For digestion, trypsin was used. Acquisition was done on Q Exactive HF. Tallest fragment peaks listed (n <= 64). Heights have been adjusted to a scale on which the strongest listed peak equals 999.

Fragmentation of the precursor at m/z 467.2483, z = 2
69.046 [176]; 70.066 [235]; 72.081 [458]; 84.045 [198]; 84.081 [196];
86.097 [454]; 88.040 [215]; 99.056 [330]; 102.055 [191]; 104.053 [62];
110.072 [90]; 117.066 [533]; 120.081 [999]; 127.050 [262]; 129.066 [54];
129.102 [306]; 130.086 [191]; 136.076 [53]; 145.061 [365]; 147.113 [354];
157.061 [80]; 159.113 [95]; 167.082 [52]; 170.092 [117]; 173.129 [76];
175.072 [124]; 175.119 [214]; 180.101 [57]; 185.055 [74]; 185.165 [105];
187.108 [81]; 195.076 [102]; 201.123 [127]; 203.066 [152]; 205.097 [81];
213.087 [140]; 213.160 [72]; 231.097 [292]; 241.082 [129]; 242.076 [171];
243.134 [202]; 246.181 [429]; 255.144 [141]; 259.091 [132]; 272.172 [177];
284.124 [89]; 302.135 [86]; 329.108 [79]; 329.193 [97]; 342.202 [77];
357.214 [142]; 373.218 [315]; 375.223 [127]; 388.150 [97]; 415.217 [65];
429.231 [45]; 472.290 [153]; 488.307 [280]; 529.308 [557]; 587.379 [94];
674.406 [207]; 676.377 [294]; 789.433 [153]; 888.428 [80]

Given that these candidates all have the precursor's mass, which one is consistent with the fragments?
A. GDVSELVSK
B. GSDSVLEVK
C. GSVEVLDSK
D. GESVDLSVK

Choice B (GSDSVLEVK). Matched b and y ions per candidate: 1 for A, 8 for B, 3 for C and 2 for D.

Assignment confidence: 0.99
Interpreted peaks:
  117.066 a2
  72.081 Imm-V
  86.097 Imm-L/I
  246.181 y2
  145.061 b2
  147.113 y1
  129.102 y1-H2O
  488.307 y4
  127.050 b2-H2O
  88.040 Imm-D
  674.406 y6
  84.045 Imm-E-H2O
  84.081 Imm-K-NH3
  130.086 y1-NH3
  102.055 Imm-E
  242.076 b3-H2O
  789.433 y7
  357.214 y3-H2O
  375.223 y3
  329.193 y6-NH3²⁺
  587.379 y5
  284.124 DSV-H2O internal
  302.135 DSV internal
  329.108 b4-H2O
  342.202 VLE internal
  415.217 DSVL internal
  429.231 SVLE internal